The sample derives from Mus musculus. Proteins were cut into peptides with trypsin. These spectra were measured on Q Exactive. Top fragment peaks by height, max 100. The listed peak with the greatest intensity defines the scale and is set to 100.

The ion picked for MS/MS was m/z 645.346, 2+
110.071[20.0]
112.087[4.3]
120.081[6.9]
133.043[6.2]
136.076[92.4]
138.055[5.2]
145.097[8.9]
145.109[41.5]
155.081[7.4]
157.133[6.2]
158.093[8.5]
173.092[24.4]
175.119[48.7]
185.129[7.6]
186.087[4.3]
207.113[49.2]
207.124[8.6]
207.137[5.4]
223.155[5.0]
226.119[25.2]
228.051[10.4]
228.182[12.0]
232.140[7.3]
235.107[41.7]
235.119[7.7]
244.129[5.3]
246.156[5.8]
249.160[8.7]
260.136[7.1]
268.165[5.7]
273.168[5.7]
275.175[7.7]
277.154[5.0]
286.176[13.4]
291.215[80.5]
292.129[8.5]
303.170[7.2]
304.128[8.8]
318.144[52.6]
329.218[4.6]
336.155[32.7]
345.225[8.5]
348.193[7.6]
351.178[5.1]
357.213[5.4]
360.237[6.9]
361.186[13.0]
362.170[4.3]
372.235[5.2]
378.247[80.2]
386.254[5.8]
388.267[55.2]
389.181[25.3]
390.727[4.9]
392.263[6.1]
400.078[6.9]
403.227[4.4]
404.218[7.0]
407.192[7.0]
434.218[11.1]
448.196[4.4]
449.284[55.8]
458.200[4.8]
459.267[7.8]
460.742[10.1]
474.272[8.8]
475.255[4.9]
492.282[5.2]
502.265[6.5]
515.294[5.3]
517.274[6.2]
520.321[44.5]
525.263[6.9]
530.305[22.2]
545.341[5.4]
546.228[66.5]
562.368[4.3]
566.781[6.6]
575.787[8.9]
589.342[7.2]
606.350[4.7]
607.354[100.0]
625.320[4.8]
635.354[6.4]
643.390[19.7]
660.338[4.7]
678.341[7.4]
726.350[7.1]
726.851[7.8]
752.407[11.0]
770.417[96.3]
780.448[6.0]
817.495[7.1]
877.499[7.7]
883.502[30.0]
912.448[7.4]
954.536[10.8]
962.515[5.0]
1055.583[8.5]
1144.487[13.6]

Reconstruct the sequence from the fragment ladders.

The neutral mass calculated from the precursor m/z 645.346 and charge 2+ is 1288.677 Da.

The y series is read from the C-terminus and starts from water plus a proton (19.018):
y1 291.215: +272.197 = K(+144.10)
y2 378.247: +87.032 = S
y3 449.284: +71.037 = A
y4 520.321: +71.037 = A
y5 607.354: +87.033 = S
y6 770.417: +163.063 = Y
y7 883.502: +113.085 = L/I
y8 954.536: +71.034 = A
y9 1055.583: +101.047 = T
Spacing between the final y ion and MH+: 234.10 = possibly A + Y, or F + S, or H + P

b fragments, read from the N-terminus, starting with one proton (1.007):
b2 235.107: +234.100 = possibly A + Y, or F + S, or H + P
b3 336.155: +101.048 = T
b4 407.192: +71.037 = A
b? 912.448: +505.256 = a gap, not read here
Between the last b ion and the whole peptide (MH+ - H2O): 359.23 = possibly K(+144.10) + S

What the steps support is [gap 234.100]TALYSAASK(itraq4); they leave the rest open. L is written for L/I.

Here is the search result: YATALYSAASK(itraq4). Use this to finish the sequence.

YA accounts for the 234.100 gap (calc. 234.100).
The peptide's calculated mass is 1288.679 Da.

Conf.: very high
Explained peaks: 136.076 = Imm-Y; 145.097 = internal-AT-28; 145.109 = intact tag; 155.081 = internal-AT-18; 157.133 = internal-AL-28; 173.092 = internal-AT; 185.129 = internal-AL; 207.113 = a2; 226.119 = internal-ATA-18; 235.107 = b2; 244.129 = internal-ATA; 249.160 = internal-LY-28; 268.165 = internal-TAL-18; 277.154 = internal-LY; 286.176 = internal-TAL; 291.215 = y1; 318.144 = b3-18; 336.155 = b3; 348.193 = internal-ALY; 357.213 = internal-ATAL; 360.237 = y2-18; 378.247 = y2; 389.181 = b4-18; 407.192 = b4; 449.284 = y3; 502.265 = b5-18; 520.321 = y4; 589.342 = y5-18; 607.354 = y5; 752.407 = y6-18; 770.417 = y6; 883.502 = y7; 912.448 = b9; 954.536 = y8; 1055.583 = y9